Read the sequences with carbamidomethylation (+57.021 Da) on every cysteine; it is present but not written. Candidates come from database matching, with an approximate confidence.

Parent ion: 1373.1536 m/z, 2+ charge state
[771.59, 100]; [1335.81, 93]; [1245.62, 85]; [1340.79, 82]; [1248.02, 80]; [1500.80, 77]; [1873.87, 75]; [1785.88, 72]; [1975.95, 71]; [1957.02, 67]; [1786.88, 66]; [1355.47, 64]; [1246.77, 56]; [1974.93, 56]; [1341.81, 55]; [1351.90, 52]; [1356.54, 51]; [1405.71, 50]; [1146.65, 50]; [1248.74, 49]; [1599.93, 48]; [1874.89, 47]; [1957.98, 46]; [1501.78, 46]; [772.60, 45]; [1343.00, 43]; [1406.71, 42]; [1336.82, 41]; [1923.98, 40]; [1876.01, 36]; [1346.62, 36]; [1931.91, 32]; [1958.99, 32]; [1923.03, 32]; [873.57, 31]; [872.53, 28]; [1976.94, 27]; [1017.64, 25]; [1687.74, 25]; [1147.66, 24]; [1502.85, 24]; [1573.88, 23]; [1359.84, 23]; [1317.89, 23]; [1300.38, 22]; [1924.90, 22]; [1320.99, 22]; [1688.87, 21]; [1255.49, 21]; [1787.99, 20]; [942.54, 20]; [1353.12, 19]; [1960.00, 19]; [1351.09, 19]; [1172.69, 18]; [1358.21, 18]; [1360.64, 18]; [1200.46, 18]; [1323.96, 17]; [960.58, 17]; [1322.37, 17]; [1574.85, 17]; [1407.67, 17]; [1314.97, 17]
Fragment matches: y7 771.59; y8 872.53; y10 1172.69; y12 1340.79; y13 1500.80; y14 1599.93; y16 1785.88; y17 1923.03; y21^2+ 1200.46; b8 960.58; b9 1017.64; b10 1146.65; b11 1245.62; b12 1405.71; b14 1573.88; b15 1687.74; b16 1873.87; b17 1974.93; b23^2+ 1300.38; b8-H2O 942.54; y7 13C 772.60; b10 13C 1147.66; b11 13C 1246.77; y12 13C 1341.81; b12 13C 1406.71; y13 13C 1501.78; b14 13C 1574.85; b15 13C 1688.87; y16 13C 1786.88; b16 13C 1874.89; y17 13C 1923.98; b17 13C 1975.95
Matches:
- AFQFVETHGEVCPANWTPESPTIK: high
Modified residues: only the fixed ones
Monoisotopic mass: 2744.2905 Da
Precursor mass error: +0.8 ppm
Intensity explained: 57%
Backbone bonds with an ion: 12 of 23
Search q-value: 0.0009
Neutral mass: 2744.293 Da
Order not fixed by the main ion series: A1-Q3, F4-T7, P13-A14, P18-I23

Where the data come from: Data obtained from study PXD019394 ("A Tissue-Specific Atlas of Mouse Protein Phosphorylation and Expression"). The sample is from Mus musculus. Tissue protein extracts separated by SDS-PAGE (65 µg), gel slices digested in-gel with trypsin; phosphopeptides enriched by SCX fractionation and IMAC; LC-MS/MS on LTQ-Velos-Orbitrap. Sample conditions: run type: fraction series; material: brain; extract: whole proteome, in-gel tryptic digest; fraction: 11. Peptides were produced with trypsin as the protease. Ion dissociation was performed by CID. Fragments were measured at unit resolution, so match them within 0.5 m/z.